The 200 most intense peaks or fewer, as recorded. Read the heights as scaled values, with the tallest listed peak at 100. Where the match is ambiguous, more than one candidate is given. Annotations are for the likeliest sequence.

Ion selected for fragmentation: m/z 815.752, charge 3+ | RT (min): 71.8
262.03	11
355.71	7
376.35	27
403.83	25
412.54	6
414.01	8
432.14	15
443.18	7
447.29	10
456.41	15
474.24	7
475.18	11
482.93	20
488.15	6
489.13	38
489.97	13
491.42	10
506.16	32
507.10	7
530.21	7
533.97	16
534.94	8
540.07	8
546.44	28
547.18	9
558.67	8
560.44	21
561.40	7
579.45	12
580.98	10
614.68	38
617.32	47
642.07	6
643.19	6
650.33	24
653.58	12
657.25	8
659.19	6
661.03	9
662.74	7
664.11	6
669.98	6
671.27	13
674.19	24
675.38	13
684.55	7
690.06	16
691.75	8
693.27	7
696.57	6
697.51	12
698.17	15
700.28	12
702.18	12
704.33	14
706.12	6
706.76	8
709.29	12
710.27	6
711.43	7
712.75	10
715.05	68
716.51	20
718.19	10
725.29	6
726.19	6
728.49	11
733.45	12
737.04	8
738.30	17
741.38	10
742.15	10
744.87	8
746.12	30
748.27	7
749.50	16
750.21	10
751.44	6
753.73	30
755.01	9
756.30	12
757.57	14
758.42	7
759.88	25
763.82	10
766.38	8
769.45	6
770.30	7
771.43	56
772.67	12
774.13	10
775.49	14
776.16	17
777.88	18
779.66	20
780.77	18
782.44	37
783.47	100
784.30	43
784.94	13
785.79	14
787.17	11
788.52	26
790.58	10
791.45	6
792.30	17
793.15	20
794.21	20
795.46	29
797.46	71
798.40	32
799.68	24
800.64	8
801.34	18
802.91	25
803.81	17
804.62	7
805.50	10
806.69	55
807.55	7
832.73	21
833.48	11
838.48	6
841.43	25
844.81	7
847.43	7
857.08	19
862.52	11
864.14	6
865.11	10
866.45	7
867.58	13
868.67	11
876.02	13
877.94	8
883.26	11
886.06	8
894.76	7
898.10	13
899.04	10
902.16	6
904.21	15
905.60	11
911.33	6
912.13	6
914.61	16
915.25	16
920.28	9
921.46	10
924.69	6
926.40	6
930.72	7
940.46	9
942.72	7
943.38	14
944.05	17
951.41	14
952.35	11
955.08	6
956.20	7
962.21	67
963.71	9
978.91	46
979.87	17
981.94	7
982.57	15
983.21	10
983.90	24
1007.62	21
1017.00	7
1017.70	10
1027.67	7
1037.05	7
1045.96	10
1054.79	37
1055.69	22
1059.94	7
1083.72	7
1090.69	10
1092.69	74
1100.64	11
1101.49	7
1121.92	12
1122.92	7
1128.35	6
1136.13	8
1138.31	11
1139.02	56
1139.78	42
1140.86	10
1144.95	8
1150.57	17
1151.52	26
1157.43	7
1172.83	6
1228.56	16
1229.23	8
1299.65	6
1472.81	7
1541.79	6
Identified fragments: 262.03 = y(2) +SR, 432.14 = y(3) +K[+42.0106], 489.13 = y(4) +G, 617.32 = y(6) +GA, 746.12 = y(7) +E, 904.21 = y(9) +SA, 838.48 = y(18) 2+, 657.25 = b(5), 770.30 = b(6) +L, 1157.43 = b(11), 1228.56 = b(12) +A, 614.68 = b(12) 2+, 1299.65 = b(13) +A, 650.33 = b(13) 2+, 715.05 = b(14) 2+ +E, 1541.79 = b(15) +L, 771.43 = b(15) 2+, 943.38 = b(19) 2+, 978.91 = b(20) 2+ +A, 1007.62 = b(21) 2+ +G, 1092.69 = b(22) 2+ +K[+42.0106], 1136.13 = b(23) 2+ +S, 489.97 = y(4) isotope
Candidates, best first: {"[+229.1629]-GPADSLSTAAGAAELSAEGAGK[+42.0106]SR": "strong"}
PTMs: a TMT 6/10/11-plex tag on the N-terminus and acetylation on K22
Elemental formula: C98[13C]4H170N29[15N]O39
Theoretical neutral mass: 2444.2346 Da
Cleavages seen: 14 of 23
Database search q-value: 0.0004
From protein: Interferon regulatory factor 2-binding protein 2 (IRF2BP2, Q7Z5L9)
Residues: 268-291
Organism: Homo sapiens
Observed mass: 2444.234 Da
Residues whose order the peaks leave open: G1-S5, S7-G11, S16-A17

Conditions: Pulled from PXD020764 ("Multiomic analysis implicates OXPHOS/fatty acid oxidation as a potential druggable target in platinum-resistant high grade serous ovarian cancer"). Organism: Homo sapiens. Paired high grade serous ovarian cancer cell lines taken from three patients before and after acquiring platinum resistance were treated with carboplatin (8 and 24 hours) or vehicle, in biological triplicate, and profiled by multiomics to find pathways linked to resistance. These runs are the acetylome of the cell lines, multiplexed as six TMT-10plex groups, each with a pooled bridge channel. Sample conditions: material: cells; health: high grade serous ovarian cancer; extract: acetyl-lysine peptide enrichment (acetylome); multiplexed conditions: cell line pairs (platinum-sensitive and resistant), carboplatin 8 h, 24 h or vehicle, plus bridge channel. The digest was prepared with trypsin. MS2 spectra: CID, acquired on Orbitrap Fusion. Expect fragment mass errors of up to 0.5 m/z.